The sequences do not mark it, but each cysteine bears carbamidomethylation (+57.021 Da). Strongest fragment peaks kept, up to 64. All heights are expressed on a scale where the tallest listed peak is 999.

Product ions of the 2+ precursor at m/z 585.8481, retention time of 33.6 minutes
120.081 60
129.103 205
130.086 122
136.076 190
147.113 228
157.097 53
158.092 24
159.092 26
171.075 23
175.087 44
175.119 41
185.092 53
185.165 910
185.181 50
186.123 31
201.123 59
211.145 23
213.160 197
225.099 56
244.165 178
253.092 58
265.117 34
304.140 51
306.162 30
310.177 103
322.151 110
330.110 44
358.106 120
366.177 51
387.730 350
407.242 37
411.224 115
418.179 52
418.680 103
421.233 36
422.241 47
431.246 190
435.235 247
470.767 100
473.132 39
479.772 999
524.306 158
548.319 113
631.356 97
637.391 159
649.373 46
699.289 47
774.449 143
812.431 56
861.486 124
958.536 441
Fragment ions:
y1 +K	147.11
y2 +Y	310.18
y3 +T	411.22
y4 +I	524.31
y5 +L	637.39
y6 +H	774.45
y6(2+)	387.73
y7 +S	861.49
y7(2+)	431.25
y8 +P	958.54
y8(2+)	479.77
b2 +VL	213.16
y1-H2O	129.10
y1-NH3	130.09
y7-H2O(2+)	422.24
y8-H2O(2+)	470.77
a2	185.17
int PS-CO	157.10
int PS	185.09
int LP	211.15
int SH	225.10
int TY	265.12
int PSH-H2O	304.14
int PSH	322.15
int LPSH	435.24
int PSHLI	548.32
Y immonium	136.08
Best match: VLPSHLITYK
Assignment confidence: 0.99
Molecular formula: C56H91N13O14 | Precursor mass error: +0.7 ppm | Matched intensity: 80% | Cleavages seen: 8 of 9 | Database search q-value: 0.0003 | Protein: Ankyrin repeat domain-containing protein SOWAHC (SOWAHC, Q53LP3) | Protein positions: 418-427 | Species: Homo sapiens | Neutral mass: 1169.682 Da

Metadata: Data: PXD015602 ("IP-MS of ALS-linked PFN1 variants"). The analysed material came from Homo sapiens. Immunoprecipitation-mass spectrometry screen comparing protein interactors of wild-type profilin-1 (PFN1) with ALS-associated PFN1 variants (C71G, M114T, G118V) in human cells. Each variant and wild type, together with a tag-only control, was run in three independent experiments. Protease: trypsin. Spectra were recorded on Q Exactive using HCD fragmentation.